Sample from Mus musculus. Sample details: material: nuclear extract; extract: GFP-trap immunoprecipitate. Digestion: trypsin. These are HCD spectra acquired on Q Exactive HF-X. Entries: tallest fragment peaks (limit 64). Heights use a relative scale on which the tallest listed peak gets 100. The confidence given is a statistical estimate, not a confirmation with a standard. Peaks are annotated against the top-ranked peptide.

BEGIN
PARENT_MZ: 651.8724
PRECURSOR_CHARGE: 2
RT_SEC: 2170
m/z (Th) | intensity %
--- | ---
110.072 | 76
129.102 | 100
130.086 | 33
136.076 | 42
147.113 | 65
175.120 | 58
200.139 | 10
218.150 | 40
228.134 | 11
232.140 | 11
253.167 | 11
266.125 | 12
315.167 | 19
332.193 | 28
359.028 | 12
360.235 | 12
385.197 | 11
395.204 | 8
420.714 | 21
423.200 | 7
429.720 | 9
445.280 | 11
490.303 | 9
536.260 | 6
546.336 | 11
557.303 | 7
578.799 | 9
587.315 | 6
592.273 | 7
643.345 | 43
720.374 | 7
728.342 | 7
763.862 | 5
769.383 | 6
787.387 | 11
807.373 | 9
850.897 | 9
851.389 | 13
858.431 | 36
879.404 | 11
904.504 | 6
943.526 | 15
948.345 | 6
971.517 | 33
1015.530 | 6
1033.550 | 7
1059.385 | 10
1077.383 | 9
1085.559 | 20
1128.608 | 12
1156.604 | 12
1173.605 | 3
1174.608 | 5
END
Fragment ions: {"y(1)": 175.120, "b(2)-NH3": 253.167, "y(4)": 490.303, "prec-NH3(2+)": 643.345, "y(6)": 720.374, "y(8)": 904.504, "b(9)": 1015.530, "y(9)": 1033.550, "b(10)": 1128.608}
Possible sequences:
1) LREALTETTLR (good, 90%)
Formula: C55H99N17O19
Monoisotopic mass: 1301.7303 Da
Mass error: -0.1 ppm
Matched intensity: 16%
Protein: Protein phosphatase 1 regulatory subunit 12C (Ppp1r12c, Q3UMT1)
Order not shown by the fragments: L1-R2, A4-L5, T6-E7